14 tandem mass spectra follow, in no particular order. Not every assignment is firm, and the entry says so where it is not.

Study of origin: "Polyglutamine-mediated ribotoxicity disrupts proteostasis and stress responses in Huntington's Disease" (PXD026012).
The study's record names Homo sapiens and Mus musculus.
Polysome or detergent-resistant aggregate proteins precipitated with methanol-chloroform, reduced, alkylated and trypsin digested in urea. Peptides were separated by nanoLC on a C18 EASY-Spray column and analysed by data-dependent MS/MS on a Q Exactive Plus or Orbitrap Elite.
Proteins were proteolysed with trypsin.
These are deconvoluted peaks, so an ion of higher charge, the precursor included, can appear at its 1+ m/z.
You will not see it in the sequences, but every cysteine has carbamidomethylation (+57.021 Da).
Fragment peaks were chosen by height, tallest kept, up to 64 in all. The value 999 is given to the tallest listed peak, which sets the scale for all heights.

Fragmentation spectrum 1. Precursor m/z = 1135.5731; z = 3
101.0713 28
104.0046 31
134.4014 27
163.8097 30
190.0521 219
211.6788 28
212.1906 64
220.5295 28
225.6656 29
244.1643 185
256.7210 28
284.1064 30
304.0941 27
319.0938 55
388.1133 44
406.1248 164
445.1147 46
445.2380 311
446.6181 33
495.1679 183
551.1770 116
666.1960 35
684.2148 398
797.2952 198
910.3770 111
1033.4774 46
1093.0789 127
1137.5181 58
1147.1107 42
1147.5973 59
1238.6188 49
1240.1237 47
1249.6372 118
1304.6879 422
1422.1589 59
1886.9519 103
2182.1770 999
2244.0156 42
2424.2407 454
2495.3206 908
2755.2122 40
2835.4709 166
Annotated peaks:
| m/z | ion |
|---|---|
| 244.1643 | y2 |
| 2182.1770 | y22 |
| 2495.3206 | y25 |
| 1304.6879 | y26^2+ |
| 190.0521 | b1 |
| 319.0938 | b2 |
| 406.1248 | b3 |
| 684.2148 | b5 |
| 797.2952 | b6 |
| 910.3770 | b7 |
| 1147.1107 | y23-NH3^2+ |
| 388.1133 | b3-H2O |
| 551.1770 | b4-H2O |
| 666.1960 | b5-H2O |
| 495.1679 | int ESYD |
| 101.0713 | immonium Q |
Peptide candidates: {"(ac)-M(ox)ESYDIIANQPVVIDNGSGVIKAGFAGDQIPK": "90%"}
Modified residues: acetylation on the N-terminus and oxidation on M1

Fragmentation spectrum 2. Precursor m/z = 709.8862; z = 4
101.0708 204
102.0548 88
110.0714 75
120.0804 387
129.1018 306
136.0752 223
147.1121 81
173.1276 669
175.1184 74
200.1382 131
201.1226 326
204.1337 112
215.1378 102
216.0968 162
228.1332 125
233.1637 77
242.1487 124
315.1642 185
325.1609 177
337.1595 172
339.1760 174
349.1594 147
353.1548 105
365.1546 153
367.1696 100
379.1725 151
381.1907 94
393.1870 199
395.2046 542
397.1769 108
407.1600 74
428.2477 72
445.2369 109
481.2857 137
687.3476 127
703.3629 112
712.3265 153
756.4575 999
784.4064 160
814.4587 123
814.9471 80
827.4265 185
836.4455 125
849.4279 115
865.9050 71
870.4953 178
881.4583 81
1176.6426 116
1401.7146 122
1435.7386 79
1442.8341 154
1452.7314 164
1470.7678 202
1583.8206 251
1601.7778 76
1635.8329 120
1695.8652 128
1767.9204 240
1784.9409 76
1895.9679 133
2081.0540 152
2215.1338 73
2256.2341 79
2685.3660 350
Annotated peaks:
| m/z | ion |
|---|---|
| 147.1121 | y1 |
| 204.1337 | y2 |
| 756.4575 | y7 |
| 870.4953 | y8 |
| 201.1226 | b2 |
| 315.1642 | b3 |
| 428.2477 | b4 |
| 1767.9204 | b15 |
| 1895.9679 | b16 |
| 2081.0540 | b18 |
| 129.1018 | y1-H2O |
| 173.1276 | a2 |
| 101.0708 | immonium Q |
| 102.0548 | immonium E |
| 120.0804 | immonium F |
| 136.0752 | immonium Y |
Peptide candidates: {"TVNIYFPKKEALTFDQANPTQILGK": "90%"}
Modified residues: none | From protein: Phospholipase A-2-activating protein (Plaa, P27612) | Residues: 530-554

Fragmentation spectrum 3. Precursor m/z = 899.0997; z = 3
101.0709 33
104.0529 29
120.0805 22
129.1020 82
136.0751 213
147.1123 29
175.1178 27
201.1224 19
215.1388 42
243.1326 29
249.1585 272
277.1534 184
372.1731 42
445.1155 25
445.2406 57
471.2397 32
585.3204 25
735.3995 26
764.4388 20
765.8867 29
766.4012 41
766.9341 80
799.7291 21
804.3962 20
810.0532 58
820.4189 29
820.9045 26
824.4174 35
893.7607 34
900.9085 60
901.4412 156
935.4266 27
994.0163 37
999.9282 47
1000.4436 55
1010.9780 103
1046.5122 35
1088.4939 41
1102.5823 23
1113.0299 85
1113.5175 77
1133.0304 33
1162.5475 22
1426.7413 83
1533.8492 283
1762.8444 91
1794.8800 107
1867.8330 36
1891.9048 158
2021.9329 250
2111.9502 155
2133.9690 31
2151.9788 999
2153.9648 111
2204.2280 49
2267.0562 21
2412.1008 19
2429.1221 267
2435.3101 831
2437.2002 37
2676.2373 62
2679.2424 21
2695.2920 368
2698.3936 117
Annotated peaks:
| m/z | ion |
|---|---|
| 147.1123 | y1 |
| 1867.8330 | y16 |
| 999.9282 | y17^2+ |
| 2111.9502 | y18 |
| 1113.0299 | y19^2+ |
| 1162.5475 | y20^2+ |
| 243.1326 | b2 |
| 372.1731 | b3 |
| 471.2397 | b4 |
| 129.1020 | y1-H2O |
| 215.1388 | a2 |
| 104.0529 | immonium M |
| 136.0751 | immonium Y |
Peptide candidates: {"ELEVLLMCNKSYCAEIAHNVSSK": "90%"}
Modified residues: only the fixed ones

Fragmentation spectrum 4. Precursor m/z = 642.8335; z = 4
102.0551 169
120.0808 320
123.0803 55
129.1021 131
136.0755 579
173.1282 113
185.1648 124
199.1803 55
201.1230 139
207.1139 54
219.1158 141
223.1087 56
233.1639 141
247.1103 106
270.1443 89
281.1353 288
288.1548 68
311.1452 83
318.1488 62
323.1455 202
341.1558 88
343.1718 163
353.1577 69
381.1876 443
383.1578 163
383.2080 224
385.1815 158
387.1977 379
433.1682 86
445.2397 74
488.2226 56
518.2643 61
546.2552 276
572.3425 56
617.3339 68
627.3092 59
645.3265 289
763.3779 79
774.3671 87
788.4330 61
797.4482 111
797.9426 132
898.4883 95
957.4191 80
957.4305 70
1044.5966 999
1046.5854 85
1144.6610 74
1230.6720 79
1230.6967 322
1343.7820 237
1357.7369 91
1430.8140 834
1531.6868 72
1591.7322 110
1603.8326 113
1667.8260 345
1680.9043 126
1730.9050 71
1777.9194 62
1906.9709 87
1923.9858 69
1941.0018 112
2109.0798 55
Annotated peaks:
| m/z | ion |
|---|---|
| 1044.5966 | y8 |
| 572.3425 | y9^2+ |
| 1230.6967 | y10 |
| 1343.7820 | y11 |
| 1430.8140 | y12 |
| 797.4482 | y13^2+ |
| 1680.9043 | y14 |
| 1923.9858 | y16 |
| 247.1103 | b2 |
| 318.1488 | b3 |
| 433.1682 | b4 |
| 546.2552 | b5 |
| 645.3265 | b6 |
| 774.3671 | b7 |
| 129.1021 | y1-H2O |
| 788.4330 | y13-H2O^2+ |
| 1777.9194 | y15-NH3 |
| 1906.9709 | y16-NH3 |
| 627.3092 | b6-H2O |
| 957.4305 | b9-H2O |
| 219.1158 | a2 |
| 518.2643 | a5 |
| 617.3339 | a6 |
| 173.1282 | int SI-CO |
| 201.1230 | int SI |
| 270.1443 | int SIS-H2O |
| 288.1548 | int SIS |
| 102.0551 | immonium E |
| 120.0808 | immonium F |
| 136.0755 | immonium Y |
| 797.9426 | y13^2+ 13C |
Peptide candidates: {"M(ox)VADLVENSYSISVPIFKQFHK": "99%"}
Modified residues: oxidation on M1

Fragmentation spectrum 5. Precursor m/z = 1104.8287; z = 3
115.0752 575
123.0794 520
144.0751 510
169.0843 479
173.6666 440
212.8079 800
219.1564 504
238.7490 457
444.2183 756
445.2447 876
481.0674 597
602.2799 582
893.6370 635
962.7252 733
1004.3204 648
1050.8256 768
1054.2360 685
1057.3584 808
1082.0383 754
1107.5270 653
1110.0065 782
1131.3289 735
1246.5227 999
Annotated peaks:
| m/z | ion |
|---|---|
| 1107.5270 | y9 |
| 602.2799 | b5 |
Peptide candidates: {"IEMEVMAPEDSSGSTENRELLPM(ox)EVAM(ox)ER": "50%"}

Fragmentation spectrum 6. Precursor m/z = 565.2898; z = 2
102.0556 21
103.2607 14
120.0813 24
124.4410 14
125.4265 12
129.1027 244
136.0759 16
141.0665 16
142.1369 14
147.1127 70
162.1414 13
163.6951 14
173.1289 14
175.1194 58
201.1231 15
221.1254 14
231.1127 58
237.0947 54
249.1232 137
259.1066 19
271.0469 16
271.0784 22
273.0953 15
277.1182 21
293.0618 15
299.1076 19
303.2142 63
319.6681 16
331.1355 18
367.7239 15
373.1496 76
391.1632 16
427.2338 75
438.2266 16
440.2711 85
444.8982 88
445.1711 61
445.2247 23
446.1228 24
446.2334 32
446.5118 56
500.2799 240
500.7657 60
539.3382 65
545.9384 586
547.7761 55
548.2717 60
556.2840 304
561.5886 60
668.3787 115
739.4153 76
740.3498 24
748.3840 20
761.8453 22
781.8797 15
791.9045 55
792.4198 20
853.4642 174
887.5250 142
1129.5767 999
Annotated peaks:
| m/z | ion |
|---|---|
| 147.1127 | y1 |
| 303.2142 | y2 |
| 440.2711 | y3 |
| 539.3382 | y4 |
| 668.3787 | y5 |
| 739.4153 | y6 |
| 853.4642 | y7 |
| 427.2338 | y7^2+ |
| 500.7657 | y8^2+ |
| 277.1182 | b2 |
| 391.1632 | b3 |
| 129.1027 | y1-H2O |
| 259.1066 | b2-H2O |
| 373.1496 | b3-H2O |
| 445.1711 | b4-NH3 |
| 102.0556 | a1 |
| 249.1232 | a2 |
| 556.2840 | parent-H2O^2+ |
| 1129.5767 | parent |
| 120.0813 | immonium F |
Peptide candidates: {"EFNAEVHRK": "99%"}
Modified residues: none

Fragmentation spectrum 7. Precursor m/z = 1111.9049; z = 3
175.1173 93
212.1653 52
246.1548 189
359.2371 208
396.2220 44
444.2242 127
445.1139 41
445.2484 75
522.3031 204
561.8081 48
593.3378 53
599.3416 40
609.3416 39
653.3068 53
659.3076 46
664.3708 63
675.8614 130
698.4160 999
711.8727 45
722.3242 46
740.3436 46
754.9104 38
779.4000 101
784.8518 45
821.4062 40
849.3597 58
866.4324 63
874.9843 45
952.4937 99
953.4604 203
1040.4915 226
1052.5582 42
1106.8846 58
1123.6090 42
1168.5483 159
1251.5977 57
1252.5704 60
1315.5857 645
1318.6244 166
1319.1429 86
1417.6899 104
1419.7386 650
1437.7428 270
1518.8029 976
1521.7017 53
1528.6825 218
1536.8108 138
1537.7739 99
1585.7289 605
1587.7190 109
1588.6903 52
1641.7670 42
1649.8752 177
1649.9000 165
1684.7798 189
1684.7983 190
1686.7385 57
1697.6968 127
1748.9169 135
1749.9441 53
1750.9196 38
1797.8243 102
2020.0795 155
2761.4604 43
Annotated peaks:
| m/z | ion |
|---|---|
| 175.1173 | y1 |
| 246.1548 | y2 |
| 359.2371 | y3 |
| 522.3031 | y4 |
| 593.3378 | y5 |
| 664.3708 | y6 |
| 779.4000 | y7 |
| 866.4324 | y8 |
| 953.4604 | y9 |
| 1040.4915 | y10 |
| 1168.5483 | y11 |
| 1315.5857 | y12 |
| 1528.6825 | y14 |
| 1585.7289 | y15 |
| 1684.7983 | y16 |
| 1318.6244 | y25^2+ |
| 599.3416 | b7 |
| 698.4160 | b8 |
| 561.8081 | b12^2+ |
| 675.8614 | b14^2+ |
| 1437.7428 | b15 |
| 1536.8108 | b16 |
| 1649.9000 | b17 |
| 874.9843 | b18^2+ |
| 784.8518 | y15-NH3^2+ |
| 396.2220 | b5-H2O |
| 609.3416 | b13-H2O^2+ |
| 1419.7386 | b15-H2O |
| 1518.8029 | b16-H2O |
| 653.3068 | int PPETID |
Peptide candidates: {"AALSAGKVPPETIDSVIVGNVM(ox)QSSSDAAYLAR": "99%"}
Modified residues: oxidation on M22 | From protein: 3-ketoacyl-CoA thiolase, mitochondrial (Acaa2, Q8BWT1) | Residues: 39-71

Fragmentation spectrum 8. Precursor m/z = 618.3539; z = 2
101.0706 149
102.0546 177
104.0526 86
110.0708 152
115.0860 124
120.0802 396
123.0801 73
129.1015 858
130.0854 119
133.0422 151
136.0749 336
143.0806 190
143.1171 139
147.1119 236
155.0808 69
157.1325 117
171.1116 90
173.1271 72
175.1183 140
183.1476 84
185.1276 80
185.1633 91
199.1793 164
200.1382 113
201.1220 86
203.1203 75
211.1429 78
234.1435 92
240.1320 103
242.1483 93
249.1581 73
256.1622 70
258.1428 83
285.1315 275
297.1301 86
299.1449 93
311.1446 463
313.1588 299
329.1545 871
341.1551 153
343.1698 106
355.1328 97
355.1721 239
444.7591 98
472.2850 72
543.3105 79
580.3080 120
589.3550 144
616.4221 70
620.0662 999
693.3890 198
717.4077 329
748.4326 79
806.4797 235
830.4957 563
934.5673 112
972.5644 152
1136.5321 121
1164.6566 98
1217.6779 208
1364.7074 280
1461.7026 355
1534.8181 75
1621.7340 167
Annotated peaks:
| m/z | ion |
|---|---|
| 175.1183 | y1 |
| 580.3080 | y4 |
| 693.3890 | y5 |
| 806.4797 | y6 |
| 934.5673 | y7 |
| 1164.6566 | y9 |
| 543.3105 | b5 |
| 155.0808 | b2-H2O |
| 102.0546 | immonium E |
| 136.0749 | immonium Y |
Peptide candidates: {"ATEKLLEYLR": "90%"}
Modified residues: none

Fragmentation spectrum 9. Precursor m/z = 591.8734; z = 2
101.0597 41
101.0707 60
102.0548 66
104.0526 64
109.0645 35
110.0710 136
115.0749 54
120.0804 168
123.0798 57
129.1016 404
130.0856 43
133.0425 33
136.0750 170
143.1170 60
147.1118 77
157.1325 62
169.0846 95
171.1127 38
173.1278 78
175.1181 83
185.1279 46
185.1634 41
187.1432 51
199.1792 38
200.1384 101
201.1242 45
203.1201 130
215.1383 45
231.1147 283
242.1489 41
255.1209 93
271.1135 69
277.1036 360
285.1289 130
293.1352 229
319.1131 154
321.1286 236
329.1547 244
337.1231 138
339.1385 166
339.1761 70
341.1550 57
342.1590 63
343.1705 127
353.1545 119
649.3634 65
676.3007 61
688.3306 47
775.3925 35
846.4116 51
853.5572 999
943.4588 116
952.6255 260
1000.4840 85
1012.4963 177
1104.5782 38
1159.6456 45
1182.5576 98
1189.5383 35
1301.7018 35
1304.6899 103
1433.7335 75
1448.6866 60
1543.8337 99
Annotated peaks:
| m/z | ion |
|---|---|
| 175.1181 | y1 |
| 853.5572 | y8 |
| 952.6255 | y9 |
| 231.1147 | b2 |
| 203.1201 | a2 |
| 104.0526 | immonium M |
Peptide candidates: {"MVVPAALKVVR": "90%"}
Modified residues: none

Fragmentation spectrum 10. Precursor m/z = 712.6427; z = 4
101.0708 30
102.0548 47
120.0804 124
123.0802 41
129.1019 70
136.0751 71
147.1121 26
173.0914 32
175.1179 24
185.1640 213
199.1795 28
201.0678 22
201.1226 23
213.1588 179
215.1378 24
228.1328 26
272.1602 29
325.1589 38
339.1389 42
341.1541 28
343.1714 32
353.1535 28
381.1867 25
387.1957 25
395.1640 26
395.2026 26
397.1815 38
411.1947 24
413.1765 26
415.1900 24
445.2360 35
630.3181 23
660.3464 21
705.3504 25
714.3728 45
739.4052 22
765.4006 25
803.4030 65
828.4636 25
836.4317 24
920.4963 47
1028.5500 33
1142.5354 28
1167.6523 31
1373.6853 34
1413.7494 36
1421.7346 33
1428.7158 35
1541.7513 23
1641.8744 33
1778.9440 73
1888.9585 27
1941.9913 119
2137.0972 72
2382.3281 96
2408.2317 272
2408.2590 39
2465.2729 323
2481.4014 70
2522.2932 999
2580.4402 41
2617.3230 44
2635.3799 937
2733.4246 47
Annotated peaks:
| m/z | ion |
|---|---|
| 175.1179 | y1 |
| 1641.8744 | y15 |
| 1778.9440 | y16 |
| 1941.9913 | y17 |
| 2408.2590 | y21 |
| 2465.2729 | y22 |
| 2522.2932 | y23 |
| 2635.3799 | y24 |
| 213.1588 | b2 |
| 1028.5500 | y9-NH3 |
| 185.1640 | a2 |
| 173.0914 | int AT |
| 201.1226 | int TV |
| 228.1328 | int IN |
| 272.1602 | int ATV |
| 411.1947 | int GPQQ |
| 630.3181 | int PQQLY |
| 101.0708 | immonium Q |
| 102.0548 | immonium E |
| 136.0751 | immonium Y |
Peptide candidates: {"LVIGGPQQLYHLDATVPLRINSEASR": "90%"}
Modified residues: none | From protein: PIH1 domain-containing protein 1 (Pih1d1, Q9CQJ2) | Residues: 244-269

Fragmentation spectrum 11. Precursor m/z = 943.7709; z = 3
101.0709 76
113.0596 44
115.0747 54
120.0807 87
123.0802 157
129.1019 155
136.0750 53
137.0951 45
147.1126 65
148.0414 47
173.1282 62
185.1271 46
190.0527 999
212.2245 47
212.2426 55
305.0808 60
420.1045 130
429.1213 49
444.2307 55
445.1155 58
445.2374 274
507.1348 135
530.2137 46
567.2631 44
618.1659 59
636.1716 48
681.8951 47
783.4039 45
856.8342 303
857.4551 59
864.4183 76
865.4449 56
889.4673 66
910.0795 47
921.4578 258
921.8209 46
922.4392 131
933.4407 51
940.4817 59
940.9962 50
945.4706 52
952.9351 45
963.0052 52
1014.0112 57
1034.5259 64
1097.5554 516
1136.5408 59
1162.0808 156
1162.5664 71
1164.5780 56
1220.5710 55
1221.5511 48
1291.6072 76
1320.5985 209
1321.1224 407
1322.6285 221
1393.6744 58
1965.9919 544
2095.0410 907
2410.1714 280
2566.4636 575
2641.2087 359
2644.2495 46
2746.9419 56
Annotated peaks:
| m/z | ion |
|---|---|
| 147.1126 | y1 |
| 1136.5408 | y9 |
| 1322.6285 | y11 |
| 1393.6744 | y12 |
| 889.4673 | y16^2+ |
| 1965.9919 | y18 |
| 2095.0410 | y19 |
| 1097.5554 | y20^2+ |
| 1162.0808 | y21^2+ |
| 2410.1714 | y22 |
| 1320.5985 | y24^2+ |
| 190.0527 | b1 |
| 305.0808 | b2 |
| 420.1045 | b3 |
| 507.1348 | b4 |
| 636.1716 | b5 |
| 129.1019 | y1-H2O |
| 618.1659 | b5-H2O |
| 185.1271 | int LA |
| 101.0709 | immonium Q |
| 120.0807 | immonium F |
Peptide candidates: {"(ac)-M(ox)DDSEVESTASILASVKEQEAQFEK": "90%"}
Modified residues: acetylation on the N-terminus and oxidation on M1

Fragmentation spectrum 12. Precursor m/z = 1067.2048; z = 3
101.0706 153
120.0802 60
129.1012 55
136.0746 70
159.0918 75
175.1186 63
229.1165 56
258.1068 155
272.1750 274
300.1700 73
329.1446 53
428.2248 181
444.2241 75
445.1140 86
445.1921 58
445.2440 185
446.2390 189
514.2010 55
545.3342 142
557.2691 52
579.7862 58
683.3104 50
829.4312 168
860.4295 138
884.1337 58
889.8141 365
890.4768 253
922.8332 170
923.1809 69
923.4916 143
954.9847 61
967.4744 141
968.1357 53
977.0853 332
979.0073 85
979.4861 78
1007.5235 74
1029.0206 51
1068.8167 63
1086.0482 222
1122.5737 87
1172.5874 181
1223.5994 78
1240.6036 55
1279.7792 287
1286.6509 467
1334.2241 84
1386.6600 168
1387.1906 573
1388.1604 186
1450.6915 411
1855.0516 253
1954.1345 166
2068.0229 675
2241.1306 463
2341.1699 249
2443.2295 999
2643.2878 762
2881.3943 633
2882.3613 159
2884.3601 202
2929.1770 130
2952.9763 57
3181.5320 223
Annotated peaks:
| m/z | ion |
|---|---|
| 175.1186 | y1 |
| 545.3342 | y5 |
| 829.4312 | y15^2+ |
| 979.0073 | y18^2+ |
| 2241.1306 | y21 |
| 2443.2295 | y23 |
| 1286.6509 | y24^2+ |
| 2643.2878 | y25 |
| 967.4744 | y27^3+ |
| 300.1700 | b2 |
| 428.2248 | b3 |
| 557.2691 | b4 |
| 272.1750 | a2 |
| 258.1068 | int ADA |
| 329.1446 | int QEA |
| 101.0706 | immonium Q |
| 159.0918 | immonium W |
Peptide candidates: {"WLQEAETTANVLADASQRENALQDSVLAR": "90%"}
Modified residues: none | From protein: Utrophin (Utrn, E9Q6R7) | Residues: 2456-2484

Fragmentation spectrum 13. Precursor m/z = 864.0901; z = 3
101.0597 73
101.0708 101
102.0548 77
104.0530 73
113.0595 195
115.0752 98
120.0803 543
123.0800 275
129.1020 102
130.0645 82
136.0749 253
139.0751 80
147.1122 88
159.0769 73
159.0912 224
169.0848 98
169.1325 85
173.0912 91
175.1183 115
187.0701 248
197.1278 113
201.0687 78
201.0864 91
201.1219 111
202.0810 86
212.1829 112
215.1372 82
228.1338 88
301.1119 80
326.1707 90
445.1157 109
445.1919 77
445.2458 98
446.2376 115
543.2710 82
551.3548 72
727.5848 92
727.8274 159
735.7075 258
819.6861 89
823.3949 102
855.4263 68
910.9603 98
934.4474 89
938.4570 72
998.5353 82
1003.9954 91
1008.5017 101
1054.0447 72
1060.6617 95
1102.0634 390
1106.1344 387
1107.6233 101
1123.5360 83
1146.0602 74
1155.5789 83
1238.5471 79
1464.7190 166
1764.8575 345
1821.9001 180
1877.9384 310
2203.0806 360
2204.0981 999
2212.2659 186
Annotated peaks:
| m/z | ion |
|---|---|
| 175.1183 | y1 |
| 823.3949 | y6 |
| 1123.5360 | y8 |
| 1238.5471 | y9 |
| 1464.7190 | y11 |
| 1764.8575 | y14 |
| 1877.9384 | y15 |
| 1003.9954 | y16^2+ |
| 2203.0806 | y18 |
| 1102.0634 | y18^2+ |
| 187.0701 | b2 |
| 301.1119 | b3 |
| 159.0769 | a2 |
| 326.1707 | int PVE |
| 102.0548 | immonium E |
| 136.0749 | immonium Y |
| 159.0912 | immonium W |
Peptide candidates: {"GENSPVEINSVLLDYHLWDYAR": "99%"}
Modified residues: none | From protein: Queuosine 5'-phosphate N-glycosylase/hydrolase (QNG1, G3X8U3) | Residues: 298-319

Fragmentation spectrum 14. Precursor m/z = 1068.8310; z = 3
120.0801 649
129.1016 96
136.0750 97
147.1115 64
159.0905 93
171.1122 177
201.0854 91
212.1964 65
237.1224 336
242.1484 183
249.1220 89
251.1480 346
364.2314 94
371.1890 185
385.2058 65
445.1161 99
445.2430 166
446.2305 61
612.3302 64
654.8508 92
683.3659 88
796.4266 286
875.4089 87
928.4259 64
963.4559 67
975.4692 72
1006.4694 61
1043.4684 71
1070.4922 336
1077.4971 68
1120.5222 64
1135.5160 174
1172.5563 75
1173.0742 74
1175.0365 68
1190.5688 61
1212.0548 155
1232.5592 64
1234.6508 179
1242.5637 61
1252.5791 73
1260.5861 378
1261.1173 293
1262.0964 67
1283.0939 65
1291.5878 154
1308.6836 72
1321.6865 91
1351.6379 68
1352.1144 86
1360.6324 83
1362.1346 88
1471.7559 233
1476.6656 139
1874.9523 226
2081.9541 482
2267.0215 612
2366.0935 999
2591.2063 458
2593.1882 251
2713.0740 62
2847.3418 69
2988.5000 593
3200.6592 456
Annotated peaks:
| m/z | ion |
|---|---|
| 237.1224 | y2 |
| 251.1480 | b2 |
| 364.2314 | b3 |
| 1308.6836 | b11 |
| 654.8508 | b11^2+ |
| 1471.7559 | b12 |
| 875.4089 | b14^2+ |
| 2081.9541 | b17 |
| 2267.0215 | b19 |
| 2366.0935 | b20 |
| 1212.0548 | b21^2+ |
| 1362.1346 | b23^2+ |
| 1175.0365 | b20-NH3^2+ |
| 2591.2063 | b22-H2O |
| 249.1220 | int TF |
| 120.0801 | immonium F |
| 136.0750 | immonium Y |
| 159.0905 | immonium W |
Peptide candidates: {"LHISPDRVYINYYDM(ox)NAANVGWNGSTFA": "90%"}
Modified residues: oxidation on M15 | From protein: Macrophage migration inhibitory factor (Mif, P34884) | Residues: 88-115